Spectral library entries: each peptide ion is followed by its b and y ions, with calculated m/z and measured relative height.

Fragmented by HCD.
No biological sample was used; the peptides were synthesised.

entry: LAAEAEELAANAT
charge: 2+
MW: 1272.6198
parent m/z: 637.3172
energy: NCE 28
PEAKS
185.128 | 100 <b2>; 120.066 | 87 <y1>; 714.330 | 78 <b7>
898.452 | 62 <b9>; 191.103 | 55 <y2>; 827.415 | 51 <b8>
256.166 | 49 <b3>; 969.489 | 44 <b10>; 385.208 | 41 <b4>
585.288 | 32 <b6>; 456.245 | 22 <b5>; 305.146 | 20 <y3>
447.220 | 18 <y5>; 1083.532 | 18 <b11>; 1154.569 | 16 <b12>
376.183 | 12 <y4>
END

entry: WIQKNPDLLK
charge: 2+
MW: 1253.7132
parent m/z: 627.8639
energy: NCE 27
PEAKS
955.557 | 100 <y8>; 300.171 | 56 <b2>; 699.404 | 56 <y6>
827.499 | 56 <y7>; 147.113 | 50 <y1>; 534.824 | 50 <y9++>
585.361 | 50 <y5>; 373.281 | 38 <y3>; 478.282 | 38 <y8++>
260.197 | 31 <y2>; 428.229 | 31 <b3>; 670.367 | 25 <b5>
882.447 | 19 <b7>; 995.531 | 19 <b8>; 1108.615 | 19 <b9>
441.727 | 12 <b7++>; 498.269 | 12 <b8++>; 556.324 | 12 <b4>
1068.641 | 12 <y9>
END

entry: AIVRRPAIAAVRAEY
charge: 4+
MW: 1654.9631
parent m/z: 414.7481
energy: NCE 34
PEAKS
492.304 | 100 <b14+++>; 425.610 | 79 <b12+++>; 474.809 | 67 <b9++>
182.081 | 59 <y1>; 510.327 | 49 <b10++>; 439.290 | 38 <b8++>
382.748 | 35 <b7++>; 538.262 | 23 <y4>; 440.298 | 17 <b4>
298.703 | 14 <b5++>; 449.289 | 14 <b13+++>; 559.861 | 13 <b11++>
637.330 | 13 <y5>; 185.128 | 10 <b2>; 708.367 | 7 <y6>
491.288 | 2 <y13+++>; 596.399 | 2 <b5>; 779.405 | 2 <y7>
284.197 | 1 <b3>; 347.230 | 1 <b6++>
END

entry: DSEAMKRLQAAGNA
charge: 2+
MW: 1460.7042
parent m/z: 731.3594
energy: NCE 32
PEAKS
1059.573 | 100 <y10>; 686.836 | 86 <b13++>; 332.109 | 71 <b3>
403.146 | 57 <b4>; 565.809 | 57 <y11++>; 673.846 | 57 <y13++>
1130.610 | 57 <y11>; 800.437 | 43 <y8>; 928.532 | 43 <y9>
203.066 | 29 <b2>; 204.098 | 29 <y2>; 629.814 | 29 <b12++>
630.330 | 29 <y12++>; 1259.652 | 29 <y12>
END

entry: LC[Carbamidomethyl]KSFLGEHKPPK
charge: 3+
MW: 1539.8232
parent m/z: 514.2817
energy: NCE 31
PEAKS
341.218 | 100 <y3>; 634.362 | 99 <y11++>; 714.377 | 66 <y12++>
570.314 | 51 <y10++>; 274.122 | 40 <b2>; 792.436 | 25 <y7>
147.113 | 22 <y1>; 244.166 | 19 <y2>; 469.313 | 18 <y4>
303.690 | 16 <y5++>; 526.798 | 10 <y9++>; 636.317 | 10 <b5>
1139.621 | 10 <y10>; 396.722 | 9 <y7++>; 453.264 | 9 <y8++>
600.813 | 8 <b10++>; 806.423 | 8 <b7>; 905.520 | 8 <y8>
489.249 | 6 <b4>; 171.113 | 5 <y3++>; 1052.589 | 5 <y9>
1200.619 | 5 <b10>; 536.766 | 4 <b9++>; 649.340 | 4 <b11++>
935.466 | 4 <b8>; 368.211 | 3 <y6++>; 402.217 | 3 <b3>
735.415 | 3 <y6>; 749.401 | 3 <b6>; 1072.524 | 2 <b9>
END

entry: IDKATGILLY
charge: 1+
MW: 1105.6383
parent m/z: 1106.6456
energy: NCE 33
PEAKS
699.404 | 100 <b7>; 812.488 | 77 <b8>; 586.320 | 61 <b6>
925.572 | 39 <b9>; 428.250 | 29 <b4>; 529.298 | 24 <b5>
357.213 | 19 <b3>; 878.535 | 8 <y8>; 295.165 | 6 <y2>
229.118 | 4 <b2>; 408.249 | 3 <y3>; 750.440 | 3 <y7>
182.081 | 2 <y1>
END

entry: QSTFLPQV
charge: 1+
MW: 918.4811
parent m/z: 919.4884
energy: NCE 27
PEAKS
343.198 | 100 <y3>; 577.298 | 13 <b5>; 456.282 | 11 <y4>
464.214 | 11 <b4>; 216.098 | 4 <b2>; 246.145 | 3 <y2>
317.146 | 3 <b3>; 802.409 | 2 <b7>; 674.351 | 1 <b6>
END

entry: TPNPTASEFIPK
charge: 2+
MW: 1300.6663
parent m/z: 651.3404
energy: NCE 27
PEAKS
244.166 | 100 <y2>; 989.530 | 63 <y9>; 199.108 | 31 <b2>
600.817 | 23 <y11++>; 495.269 | 21 <y9++>; 1058.515 | 19 <b10>
1103.573 | 19 <y10>; 945.431 | 16 <b9>; 552.290 | 15 <y10++>
313.151 | 10 <b3>; 720.393 | 10 <y6>; 892.477 | 9 <y8>
791.430 | 8 <y7>; 798.363 | 7 <b8>; 357.250 | 6 <y3>
147.113 | 5 <y1>; 504.318 | 5 <y4>; 582.288 | 4 <b6>
410.203 | 2 <b4>; 511.251 | 2 <b5>; 446.742 | 1 <y8++>
669.320 | 1 <b7>
END

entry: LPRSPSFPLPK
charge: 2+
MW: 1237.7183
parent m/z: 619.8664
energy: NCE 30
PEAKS
244.166 | 100 <y2>; 995.567 | 89 <b9>; 785.430 | 29 <b7>
441.745 | 16 <b8++>; 147.113 | 9 <y1>; 454.302 | 9 <y4>
563.324 | 4 <y10++>; 211.144 | 3 <b2>; 393.219 | 3 <b7++>
498.287 | 3 <b9++>; 882.483 | 3 <b8>; 357.250 | 2 <y3>
367.245 | 2 <b3>; 638.362 | 2 <b6>; 872.488 | 2 <y8>
546.814 | 1 <b10++>
END

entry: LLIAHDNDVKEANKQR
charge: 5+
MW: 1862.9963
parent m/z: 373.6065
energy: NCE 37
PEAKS
745.395 | 100 <y6>; 616.353 | 82 <y5>; 175.119 | 57 <y1>
303.178 | 42 <y2>; 545.315 | 35 <y4>; 437.249 | 31 <y7++>
873.490 | 31 <y7>; 431.272 | 28 <y3>; 227.175 | 14 <b2>
373.201 | 10 <y6++>; 486.783 | 10 <y8++>; 658.831 | 9 <y11++>
308.680 | 8 <y5++>; 485.243 | 8 <y12+++>; 273.161 | 5 <y4++>
601.318 | 5 <y10++>; 972.559 | 5 <y8>; 544.296 | 3 <y9++>
1087.585 | 3 <y9>; 1316.655 | 3 <y11>; 216.140 | 2 <y3++>
324.858 | 2 <y8+++>; 660.351 | 2 <b12++>; 1201.628 | 2 <y10>
END

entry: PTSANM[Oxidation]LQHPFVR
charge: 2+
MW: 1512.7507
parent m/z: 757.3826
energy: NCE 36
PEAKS
518.309 | 100 <y4>; 655.367 | 54 <y5>; 783.426 | 35 <y6>
896.510 | 34 <y7>; 175.119 | 30 <y1>; 199.108 | 13 <b2>
286.140 | 11 <b3>; 274.187 | 5 <y2>; 471.220 | 4 <b5>
END

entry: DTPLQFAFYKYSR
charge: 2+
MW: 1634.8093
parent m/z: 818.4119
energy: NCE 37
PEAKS
1081.547 | 100 <y8>; 934.478 | 66 <y7>; 1209.605 | 65 <y9>
863.441 | 46 <y6>; 716.373 | 37 <y5>; 175.119 | 35 <y1>
425.214 | 29 <y3>; 1322.689 | 28 <y10>; 553.309 | 21 <y4>
1419.742 | 19 <y11>; 217.082 | 9 <b2>; 262.151 | 8 <y2>
467.743 | 8 <y7++>; 710.375 | 8 <y11++>; 605.306 | 7 <y9++>
314.135 | 6 <b3>; 1211.609 | 6 <b10>
END

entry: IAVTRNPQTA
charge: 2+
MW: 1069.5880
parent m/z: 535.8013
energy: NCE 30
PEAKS
185.128 | 100 <b2>; 886.474 | 86 <y8>; 787.406 | 59 <y7>
880.500 | 48 <b8>; 957.511 | 44 <y9>; 191.103 | 41 <y2>
655.389 | 38 <b6>; 385.245 | 29 <b4>; 491.277 | 20 <b9++>
440.754 | 19 <b8++>; 416.214 | 15 <y4>; 541.346 | 14 <b5>
686.358 | 14 <y6>; 284.197 | 11 <b3>; 328.198 | 5 <b6++>
443.741 | 5 <y8++>; 530.257 | 4 <y5>
END

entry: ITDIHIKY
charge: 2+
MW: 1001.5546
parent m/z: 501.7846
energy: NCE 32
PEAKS
580.309 | 100 <b5>; 889.478 | 95 <y7>; 788.430 | 52 <y6>
560.319 | 38 <y4>; 310.176 | 35 <y2>; 215.139 | 34 <b2>
445.243 | 31 <y7++>; 673.403 | 31 <y5>; 182.081 | 26 <y1>
423.260 | 17 <y3>; 330.166 | 16 <b3>; 693.393 | 11 <b6>
337.205 | 9 <y5++>; 394.719 | 8 <y6++>; 280.663 | 2 <y4++>
411.248 | 2 <b7++>; 443.250 | 2 <b4>; 821.488 | 2 <b7>
END